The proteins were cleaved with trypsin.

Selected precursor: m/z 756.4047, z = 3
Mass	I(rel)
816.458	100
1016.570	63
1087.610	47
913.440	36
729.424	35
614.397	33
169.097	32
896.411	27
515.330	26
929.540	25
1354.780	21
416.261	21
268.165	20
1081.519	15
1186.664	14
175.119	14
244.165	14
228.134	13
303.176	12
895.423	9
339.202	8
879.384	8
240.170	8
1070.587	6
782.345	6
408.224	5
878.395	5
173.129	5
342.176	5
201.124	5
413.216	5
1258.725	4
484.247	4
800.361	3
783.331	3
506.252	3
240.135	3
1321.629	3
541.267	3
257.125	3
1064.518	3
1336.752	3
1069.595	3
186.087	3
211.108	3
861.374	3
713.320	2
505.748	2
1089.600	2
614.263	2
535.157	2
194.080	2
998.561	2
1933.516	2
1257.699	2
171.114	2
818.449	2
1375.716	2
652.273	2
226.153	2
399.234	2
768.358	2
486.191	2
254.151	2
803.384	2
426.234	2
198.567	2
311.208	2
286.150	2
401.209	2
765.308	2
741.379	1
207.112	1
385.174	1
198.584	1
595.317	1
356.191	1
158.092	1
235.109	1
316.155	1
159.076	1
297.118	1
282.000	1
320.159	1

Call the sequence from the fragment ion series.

Given a precursor m/z of 756.4047 and a charge of 3+, the neutral mass equals 2266.192 Da.

y series, C-terminal end first, starting from the mass of water plus a proton (19.018):
y1 175.119: +156.101 = R
y2 303.176: +128.057 = Q
y3 416.261: +113.085 = L/I
y4 515.330: +99.069 = V
y5 614.397: +99.067 = V
y6 729.424: +115.027 = D
y7 816.458: +87.034 = S
y8 929.540: +113.082 = L/I
y9 1016.570: +87.030 = S
y10 1087.610: +71.040 = A
y11 1186.664: +99.054 = V
y12 1257.699: +71.035 = A
Between the last y ion and the whole peptide (MH+): 1009.50 = an unresolved gap

b series, read from the N-terminus, starting from a proton (1.007):
b2 228.134: +227.127 = tentatively A + R, or L/I + N, or Q + V, order unknown
b3 342.176: +114.042 = N
b4 413.216: +71.040 = A
b5 484.247: +71.031 = A
b7 713.320: +229.073 = tentatively D + N, order unknown
b8 800.361: +87.041 = S
b9 913.440: +113.079 = L/I
b11 1081.519: +168.079 = tentatively A + P, order unknown

b 913.440 plus y 1257.699 differs from the neutral mass plus two protons by 97.07 = P

From these steps alone: {227.127}NAA{229.073}SLPAVASLSDVVLQR. L is written for L/I.

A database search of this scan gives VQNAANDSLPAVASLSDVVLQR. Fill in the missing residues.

The gap of 227.127 is VQ, calculated 227.127.
The gap of 229.073 is ND, calculated 229.070.
The whole peptide comes to 2266.192 Da, against 2266.192 measured.

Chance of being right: 0.99
Assigned peaks:
175.119,y1
303.176,y2
416.261,y3
515.330,y4
614.397,y5
729.424,y6
816.458,y7
929.540,y8
1016.570,y9
1087.610,y10
1186.664,y11
1257.699,y12
1354.780,y13
228.134,b2
342.176,b3
413.216,b4
484.247,b5
713.320,b7
800.361,b8
913.440,b9
1081.519,b11
158.092,y1-NH3
286.150,y2-NH3
399.234,y3-NH3
998.561,y9-H2O
1069.595,y10-H2O
1070.587,y10-NH3
1336.752,y13-H2O
211.108,b2-NH3
782.345,b8-H2O
783.331,b8-NH3
895.423,b9-H2O
896.411,b9-NH3
1321.629,b14-NH3
159.076,AS internal
169.097,PA internal
171.114,AV internal
173.129,SL-CO internal
186.087,NA internal
201.124,SL internal
257.125,NAA internal
268.165,PAV internal
339.202,PAVA internal
426.234,PAVAS internal